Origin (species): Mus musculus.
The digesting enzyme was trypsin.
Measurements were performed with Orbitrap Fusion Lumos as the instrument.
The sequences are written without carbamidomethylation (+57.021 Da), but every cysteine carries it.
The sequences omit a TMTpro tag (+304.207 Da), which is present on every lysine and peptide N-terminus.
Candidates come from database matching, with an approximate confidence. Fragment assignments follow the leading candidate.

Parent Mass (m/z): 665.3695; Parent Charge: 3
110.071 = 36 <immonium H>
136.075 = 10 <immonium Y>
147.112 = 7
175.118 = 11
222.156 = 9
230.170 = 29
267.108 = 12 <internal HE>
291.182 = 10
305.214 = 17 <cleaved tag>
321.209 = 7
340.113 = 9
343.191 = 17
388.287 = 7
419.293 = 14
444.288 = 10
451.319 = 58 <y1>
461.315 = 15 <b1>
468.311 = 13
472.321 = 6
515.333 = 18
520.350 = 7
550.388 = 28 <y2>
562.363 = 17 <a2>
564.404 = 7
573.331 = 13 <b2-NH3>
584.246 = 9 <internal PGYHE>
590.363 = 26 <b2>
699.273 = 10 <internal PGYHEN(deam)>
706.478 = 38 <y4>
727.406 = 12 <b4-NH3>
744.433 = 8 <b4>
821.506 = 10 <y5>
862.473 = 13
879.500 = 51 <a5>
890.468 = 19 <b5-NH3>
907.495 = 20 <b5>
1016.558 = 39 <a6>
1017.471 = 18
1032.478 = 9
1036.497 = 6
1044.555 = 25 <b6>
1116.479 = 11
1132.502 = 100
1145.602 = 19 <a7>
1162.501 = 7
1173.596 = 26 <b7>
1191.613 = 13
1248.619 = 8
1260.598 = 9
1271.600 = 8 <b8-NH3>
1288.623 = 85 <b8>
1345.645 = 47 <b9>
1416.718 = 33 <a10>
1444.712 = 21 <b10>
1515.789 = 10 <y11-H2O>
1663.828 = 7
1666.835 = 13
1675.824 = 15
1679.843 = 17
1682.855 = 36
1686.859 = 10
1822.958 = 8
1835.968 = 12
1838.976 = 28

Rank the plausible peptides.
REPGYHEN(deam)GVVK (near certain)

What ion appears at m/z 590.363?
The peak at m/z 590.363 is b2: the first 2 residues (RE), charge 1+.

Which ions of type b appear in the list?
b1, b2, b4, b5, b6, b7, b8, b9 and b10.

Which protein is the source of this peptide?
Translocating chain-associated membrane protein 2 (Tram2, Q924Z5), residues 344 to 355.

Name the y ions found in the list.
y1, y2, y4 and y5.